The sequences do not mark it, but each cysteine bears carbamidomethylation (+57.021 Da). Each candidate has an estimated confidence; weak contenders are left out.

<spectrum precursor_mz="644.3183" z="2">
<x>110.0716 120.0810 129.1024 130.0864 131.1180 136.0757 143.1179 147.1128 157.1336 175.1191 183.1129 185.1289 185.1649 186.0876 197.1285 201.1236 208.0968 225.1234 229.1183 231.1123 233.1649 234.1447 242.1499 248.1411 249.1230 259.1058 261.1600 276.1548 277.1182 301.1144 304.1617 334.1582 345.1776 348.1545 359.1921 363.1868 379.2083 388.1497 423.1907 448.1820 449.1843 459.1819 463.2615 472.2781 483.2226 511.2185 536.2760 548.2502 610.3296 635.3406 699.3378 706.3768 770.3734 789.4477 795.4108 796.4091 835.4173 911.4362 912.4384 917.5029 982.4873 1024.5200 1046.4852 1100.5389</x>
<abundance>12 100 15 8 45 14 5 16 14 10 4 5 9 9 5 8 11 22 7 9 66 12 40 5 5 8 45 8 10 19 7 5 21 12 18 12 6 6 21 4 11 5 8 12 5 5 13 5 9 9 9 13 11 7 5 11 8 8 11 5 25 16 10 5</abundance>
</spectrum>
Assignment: IQFEAYLM(+15.99)EK
Match probability: 99%
Other contenders: none
Modifications: oxidation on M8; Theoretical neutral mass: 1286.6217 Da; Intensity explained: 44%; Bonds covered: 7 of 9; Stretches of unproven order: I1-Q2, F3-E4
Fragment ions: immonium F at 120.0810, b2 at 242.1499, y8-CH4SO at 982.4873, b2-NH3 at 225.1234, y3 at 423.1907, y3-CH4SO at 359.1921, y1 at 147.1128, y1-H2O at 129.1024, immonium Y at 136.0757, y6-CH4SO at 706.3768, y4 at 536.2760, int. FEA at 348.1545, y4-CH4SO at 472.2781, y6 at 770.3734, y8 at 1046.4852, y5 at 699.3378, y5-CH4SO at 635.3406, y2 at 276.1548, y7-CH4SO at 835.4173, y1-NH3 at 130.0864, int. FEAY at 511.2185

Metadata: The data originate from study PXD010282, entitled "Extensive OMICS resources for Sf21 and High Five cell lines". The study's record names Spodoptera frugiperda and Trichoplusia ni. Experimental condition: strain: Sf21; material: cells; extract: tryptic peptides, high pH reversed-phase prefractionated; method: MaxQuant Andromeda peak list, HCD FTMS. Enzymatic digestion was performed using trypsin. Processing: isotope clusters collapsed and converted to charge 1; other peaks left as measured.